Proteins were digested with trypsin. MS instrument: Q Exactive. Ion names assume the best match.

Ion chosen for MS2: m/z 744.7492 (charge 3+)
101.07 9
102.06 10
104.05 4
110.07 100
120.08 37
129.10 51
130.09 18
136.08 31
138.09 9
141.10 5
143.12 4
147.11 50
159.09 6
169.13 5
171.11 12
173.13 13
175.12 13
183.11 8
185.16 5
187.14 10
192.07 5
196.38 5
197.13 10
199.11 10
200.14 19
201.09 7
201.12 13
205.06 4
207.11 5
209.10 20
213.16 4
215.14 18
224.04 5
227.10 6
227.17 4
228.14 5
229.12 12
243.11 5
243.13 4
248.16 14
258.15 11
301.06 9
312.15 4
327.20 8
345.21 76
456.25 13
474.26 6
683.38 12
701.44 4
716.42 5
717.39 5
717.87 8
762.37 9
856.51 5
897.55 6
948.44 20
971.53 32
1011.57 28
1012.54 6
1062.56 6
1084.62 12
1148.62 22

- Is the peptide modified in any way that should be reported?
  None.

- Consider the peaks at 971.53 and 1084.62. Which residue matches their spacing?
  The interval measures 113.09 and matches leucine or isoleucine (L/I), residue mass 113.08.

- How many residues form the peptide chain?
  20 residues in total.

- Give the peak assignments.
  147.11 is y1, 248.16 is y2, 345.21 is y3, 474.26 is y4, 856.51 is y8, 971.53 is y9, 1084.62 is y10, 683.38 is b6, 1011.57 is b9, 1148.62 is b10, 717.39 is b13++, 129.10 is y1-H2O, 130.09 is y1-NH3, 327.20 is y3-H2O, 456.25 is y4-H2O, 229.12 is y4-NH3++, 143.12 is int GL-CO, 171.11 is int GL, 173.13 is int LS-CO, 183.11 is int LS-H2O, 185.16 is int IV-CO, 199.11 is int PT, 200.14 is int NL-CO, 201.12 is int LS, 213.16 is int IV, 215.14 is int LE-CO, 227.10 is int EP, 227.17 is int LL, 228.14 is int NL, 243.13 is int LE, 101.07 is Imm-Q, 102.06 is Imm-E, 110.07 is Imm-H

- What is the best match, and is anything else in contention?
  RGLENLLSQHIDGLIVEPTK (very strong, 99%)

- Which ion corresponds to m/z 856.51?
  You are looking at y8 at m/z 856.51, which corresponds to the last 8 residues (GLIVEPTK), charge 1+.

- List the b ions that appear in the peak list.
  b6, b9, b10 and b13.